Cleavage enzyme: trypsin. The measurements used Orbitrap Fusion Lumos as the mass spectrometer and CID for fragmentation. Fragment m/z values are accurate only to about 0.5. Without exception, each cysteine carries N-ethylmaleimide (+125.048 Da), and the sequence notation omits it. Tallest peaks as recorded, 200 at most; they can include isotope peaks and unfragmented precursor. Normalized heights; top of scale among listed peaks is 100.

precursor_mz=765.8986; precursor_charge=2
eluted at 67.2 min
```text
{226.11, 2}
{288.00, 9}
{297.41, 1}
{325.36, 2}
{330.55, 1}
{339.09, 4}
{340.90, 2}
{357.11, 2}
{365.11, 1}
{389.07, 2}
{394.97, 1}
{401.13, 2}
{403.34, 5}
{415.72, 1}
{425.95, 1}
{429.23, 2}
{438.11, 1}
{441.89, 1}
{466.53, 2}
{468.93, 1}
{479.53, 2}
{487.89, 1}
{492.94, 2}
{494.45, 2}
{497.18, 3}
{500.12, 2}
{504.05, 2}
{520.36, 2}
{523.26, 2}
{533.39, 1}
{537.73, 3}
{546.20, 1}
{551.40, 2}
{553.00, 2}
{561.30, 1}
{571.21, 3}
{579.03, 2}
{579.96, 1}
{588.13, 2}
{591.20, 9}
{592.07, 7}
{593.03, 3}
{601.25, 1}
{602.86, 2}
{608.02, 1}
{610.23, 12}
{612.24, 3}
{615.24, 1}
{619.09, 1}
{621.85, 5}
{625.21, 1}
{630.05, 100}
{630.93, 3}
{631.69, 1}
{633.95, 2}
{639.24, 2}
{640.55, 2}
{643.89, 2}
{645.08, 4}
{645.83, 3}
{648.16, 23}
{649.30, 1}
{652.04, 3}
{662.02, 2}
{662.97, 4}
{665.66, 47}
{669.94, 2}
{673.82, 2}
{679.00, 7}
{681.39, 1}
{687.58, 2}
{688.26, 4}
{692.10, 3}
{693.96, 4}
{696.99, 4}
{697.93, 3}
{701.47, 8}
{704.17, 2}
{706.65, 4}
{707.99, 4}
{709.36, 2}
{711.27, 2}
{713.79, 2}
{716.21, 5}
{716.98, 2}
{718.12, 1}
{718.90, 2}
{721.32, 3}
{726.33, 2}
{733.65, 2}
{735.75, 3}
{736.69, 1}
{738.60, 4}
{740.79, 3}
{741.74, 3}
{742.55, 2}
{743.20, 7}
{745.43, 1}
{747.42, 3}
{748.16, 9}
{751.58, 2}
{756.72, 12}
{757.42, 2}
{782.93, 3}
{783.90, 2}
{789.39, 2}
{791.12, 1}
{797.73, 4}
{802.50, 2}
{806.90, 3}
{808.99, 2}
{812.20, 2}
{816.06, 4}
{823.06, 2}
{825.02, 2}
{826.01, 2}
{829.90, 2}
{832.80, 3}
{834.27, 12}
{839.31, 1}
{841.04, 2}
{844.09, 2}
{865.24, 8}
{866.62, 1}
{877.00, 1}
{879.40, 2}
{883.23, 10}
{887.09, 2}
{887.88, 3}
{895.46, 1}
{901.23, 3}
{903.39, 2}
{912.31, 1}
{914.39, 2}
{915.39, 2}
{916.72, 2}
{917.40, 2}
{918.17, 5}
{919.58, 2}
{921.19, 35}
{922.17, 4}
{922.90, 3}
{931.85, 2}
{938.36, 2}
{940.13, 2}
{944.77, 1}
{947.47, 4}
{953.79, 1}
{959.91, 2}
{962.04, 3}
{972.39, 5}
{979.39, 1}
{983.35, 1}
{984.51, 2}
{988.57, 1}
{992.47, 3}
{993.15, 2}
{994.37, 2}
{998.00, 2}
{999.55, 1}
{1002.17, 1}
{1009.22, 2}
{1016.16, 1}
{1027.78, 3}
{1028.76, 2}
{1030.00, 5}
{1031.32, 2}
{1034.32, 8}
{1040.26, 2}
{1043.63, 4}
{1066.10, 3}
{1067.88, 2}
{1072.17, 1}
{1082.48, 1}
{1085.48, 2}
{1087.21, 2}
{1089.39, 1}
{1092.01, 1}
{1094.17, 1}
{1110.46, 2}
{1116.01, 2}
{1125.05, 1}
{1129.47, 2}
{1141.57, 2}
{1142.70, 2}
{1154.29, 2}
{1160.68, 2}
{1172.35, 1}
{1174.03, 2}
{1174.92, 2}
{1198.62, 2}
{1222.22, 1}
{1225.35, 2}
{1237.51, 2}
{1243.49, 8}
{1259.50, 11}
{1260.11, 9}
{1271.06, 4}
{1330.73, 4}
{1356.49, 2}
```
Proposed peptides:
  VTAPQISWGSTDIR (99%)
Modified residues: none; Molecular formula: C67H107N19O22; Calculated monoisotopic mass: 1529.7838 Da; Precursor mass error: -0.8 ppm; Bonds covered: 10 of 13; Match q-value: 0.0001; Neutral mass: 1529.783 Da
Peaks accounted for:
y2: 288.00
b5: 497.18
y4: 504.05
y5: 591.20
b6: 610.23
y11++: 630.05
y6: 648.16
y6 isotope: 649.30
y12++: 665.66
prec-H2O++: 756.72
y7: 834.27
b8-H2O: 865.24
b8: 883.23
y8: 921.19
y8 isotope: 922.17
y9: 1034.32
b12: 1243.49
y11: 1259.50
b13: 1356.49